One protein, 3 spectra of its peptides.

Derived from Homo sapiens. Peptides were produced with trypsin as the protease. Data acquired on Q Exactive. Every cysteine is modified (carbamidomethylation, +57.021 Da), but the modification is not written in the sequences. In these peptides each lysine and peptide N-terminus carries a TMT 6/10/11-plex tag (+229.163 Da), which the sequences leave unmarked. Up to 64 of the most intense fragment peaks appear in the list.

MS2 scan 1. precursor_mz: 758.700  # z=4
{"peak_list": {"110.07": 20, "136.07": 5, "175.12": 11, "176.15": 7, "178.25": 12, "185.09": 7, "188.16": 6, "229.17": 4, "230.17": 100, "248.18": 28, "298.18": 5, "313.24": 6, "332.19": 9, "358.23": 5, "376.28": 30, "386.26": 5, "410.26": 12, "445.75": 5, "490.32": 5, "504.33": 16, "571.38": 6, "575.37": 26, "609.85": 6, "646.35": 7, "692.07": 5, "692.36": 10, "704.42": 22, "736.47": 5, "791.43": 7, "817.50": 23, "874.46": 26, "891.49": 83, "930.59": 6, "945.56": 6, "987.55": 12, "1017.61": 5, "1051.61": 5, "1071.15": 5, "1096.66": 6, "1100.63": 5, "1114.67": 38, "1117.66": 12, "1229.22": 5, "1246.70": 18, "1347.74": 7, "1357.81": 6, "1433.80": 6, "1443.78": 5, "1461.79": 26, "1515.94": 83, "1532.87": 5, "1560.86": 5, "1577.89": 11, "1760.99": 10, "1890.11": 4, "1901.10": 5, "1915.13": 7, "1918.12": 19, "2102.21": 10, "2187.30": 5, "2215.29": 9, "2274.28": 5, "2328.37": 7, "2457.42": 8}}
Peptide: YNRLDIIETNVKPSILEAQK
How sure: 99%
Ion assignments: 230.17 whole tag, 891.49 b5, 1114.67 y8, 376.28 y1, 1461.79 b10, 874.46 b5-NH3, 575.37 y3, 817.50 y5, 704.42 y4, 1918.12 b12, 1246.70 b8, 504.33 y2, 1117.66 b7, 987.55 b6-NH3, 2102.21 b14, 2215.29 b15, 332.19 b3(2+), 2457.42 b17, 1347.74 b9, 646.35 b3-NH3, 185.09 internal PS, 1915.13 y13, 2328.37 b16, 571.38 internal NVK, 1433.80 a10, 930.59 y6, 1096.66 y8-H2O, 736.47 y9(2+), 1901.10 b12-NH3, 1443.78 b10-H2O, 1532.87 a11, 1560.86 b11, 1017.61 y7, 1051.61 b14(2+), 2187.30 a15, 298.18 internal PSI, 1229.22 b17(2+), 1100.63 b7-NH3, 1071.15 y15(2+), 1890.11 a12

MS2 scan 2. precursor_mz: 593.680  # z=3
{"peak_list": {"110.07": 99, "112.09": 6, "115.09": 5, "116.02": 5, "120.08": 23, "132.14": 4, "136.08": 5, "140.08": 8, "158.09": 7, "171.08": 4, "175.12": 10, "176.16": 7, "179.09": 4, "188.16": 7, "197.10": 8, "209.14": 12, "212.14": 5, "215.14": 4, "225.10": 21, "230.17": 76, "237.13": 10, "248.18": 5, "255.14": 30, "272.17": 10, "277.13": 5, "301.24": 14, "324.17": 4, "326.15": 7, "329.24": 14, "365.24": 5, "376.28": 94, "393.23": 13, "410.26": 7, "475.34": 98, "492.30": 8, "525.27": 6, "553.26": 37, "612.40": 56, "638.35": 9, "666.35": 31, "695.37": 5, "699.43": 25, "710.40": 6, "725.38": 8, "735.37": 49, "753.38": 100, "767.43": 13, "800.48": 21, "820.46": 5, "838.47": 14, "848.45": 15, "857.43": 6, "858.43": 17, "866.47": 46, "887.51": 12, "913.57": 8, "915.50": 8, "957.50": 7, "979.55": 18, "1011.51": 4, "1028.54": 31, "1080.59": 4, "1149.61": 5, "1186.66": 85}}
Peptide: YCLSILTSHVK
How sure: 99%
Ion assignments: 753.38 b4, 110.07 immonium H, 475.34 y2, 376.28 y1, 230.17 whole tag, 612.40 y3, 735.37 b4-H2O, 866.47 b5, 553.26 b2, 666.35 b3, 699.43 y4, 800.48 y5, 225.10 internal SH, 979.55 b6, 848.45 b5-H2O, 838.47 a5, 393.23 b1, 209.14 internal HV-CO, 237.13 internal HV, 638.35 a3, 725.38 a4, 913.57 y6, 197.10 internal SH-CO, 326.15 internal TSH, 525.27 a2, 136.08 immonium Y, 365.24 a1, 215.14 internal LT, 1080.59 b7, 324.17 internal SHV

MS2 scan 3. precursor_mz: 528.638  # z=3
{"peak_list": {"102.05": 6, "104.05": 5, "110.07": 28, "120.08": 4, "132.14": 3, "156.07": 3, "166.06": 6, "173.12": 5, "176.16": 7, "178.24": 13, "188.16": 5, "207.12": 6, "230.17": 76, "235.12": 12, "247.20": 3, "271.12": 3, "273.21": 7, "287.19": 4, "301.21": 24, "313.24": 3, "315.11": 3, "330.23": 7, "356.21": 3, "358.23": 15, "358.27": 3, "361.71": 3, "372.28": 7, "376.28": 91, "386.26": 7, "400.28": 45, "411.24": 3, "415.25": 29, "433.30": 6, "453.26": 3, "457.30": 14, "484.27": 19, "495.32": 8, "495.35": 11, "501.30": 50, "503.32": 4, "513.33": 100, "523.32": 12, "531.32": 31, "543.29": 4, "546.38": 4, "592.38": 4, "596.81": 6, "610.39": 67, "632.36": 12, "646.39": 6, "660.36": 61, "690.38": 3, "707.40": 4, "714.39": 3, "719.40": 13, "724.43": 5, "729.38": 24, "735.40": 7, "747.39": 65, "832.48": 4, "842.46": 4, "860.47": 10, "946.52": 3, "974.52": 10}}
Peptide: AVMESINPHK
How sure: 99%
Ion assignments: 513.33 y2, 376.28 y1, 230.17 whole tag, 610.39 y3, 747.39 b5, 660.36 b4, 400.28 b2, 531.32 b3, 110.07 immonium H, 729.38 b5-H2O, 301.21 b1, 719.40 a5, 235.12 internal PH, 632.36 a4, 860.47 b6, 974.52 b7, 495.32 y2-H2O, 273.21 a1, 372.28 a2, 207.12 internal PH-CO, 102.05 immonium E, 724.43 y4, 842.46 b6-H2O, 832.48 a6, 707.40 y4-NH3, 503.32 a3, 592.38 y3-H2O, 358.27 y1-H2O, 946.52 a7

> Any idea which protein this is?
Elongator complex protein 1 (ELP1, O95163).

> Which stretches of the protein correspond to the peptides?
AVMESINPHK (825-834), YCLSILTSHVK (835-845), YNRLDIIETNVKPSILEAQK (1099-1118).

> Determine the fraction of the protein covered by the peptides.
3% of the protein: 41 of 1332 residues.